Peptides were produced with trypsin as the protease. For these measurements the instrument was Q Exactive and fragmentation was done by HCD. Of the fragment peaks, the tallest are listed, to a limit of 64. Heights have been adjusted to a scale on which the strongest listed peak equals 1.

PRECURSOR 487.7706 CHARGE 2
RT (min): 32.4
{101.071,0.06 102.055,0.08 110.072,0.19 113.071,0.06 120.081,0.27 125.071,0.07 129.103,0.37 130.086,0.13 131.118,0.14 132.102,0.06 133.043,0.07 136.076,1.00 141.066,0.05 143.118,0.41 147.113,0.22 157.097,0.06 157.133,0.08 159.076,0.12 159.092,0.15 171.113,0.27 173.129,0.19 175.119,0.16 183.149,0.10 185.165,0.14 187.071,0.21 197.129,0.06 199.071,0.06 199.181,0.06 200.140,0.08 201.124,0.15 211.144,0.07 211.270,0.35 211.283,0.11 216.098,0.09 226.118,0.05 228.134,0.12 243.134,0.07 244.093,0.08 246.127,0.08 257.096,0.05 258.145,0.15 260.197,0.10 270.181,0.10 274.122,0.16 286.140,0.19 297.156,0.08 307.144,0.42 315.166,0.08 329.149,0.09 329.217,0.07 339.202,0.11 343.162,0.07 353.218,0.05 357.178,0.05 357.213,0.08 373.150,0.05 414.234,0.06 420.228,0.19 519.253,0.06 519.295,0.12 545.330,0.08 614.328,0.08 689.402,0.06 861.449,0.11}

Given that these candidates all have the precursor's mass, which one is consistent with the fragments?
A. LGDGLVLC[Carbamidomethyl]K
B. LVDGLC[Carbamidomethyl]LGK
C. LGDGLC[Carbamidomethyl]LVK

A = LGDGLVLC[Carbamidomethyl]K.

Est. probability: 0.99
What each peak is: y1-H2O (129.103) | y1-NH3 (130.086) | immonium C(cam) (133.043) | a2 (143.118) | y1 (147.113) | b2 (171.113) | a3 (258.145) | internal GLV (270.181) | b3 (286.140) | y2 (307.144) | a4 (315.166) | b4 (343.162) | y3 (420.228) | y4 (519.295) | y6 (689.402) | y8 (861.449)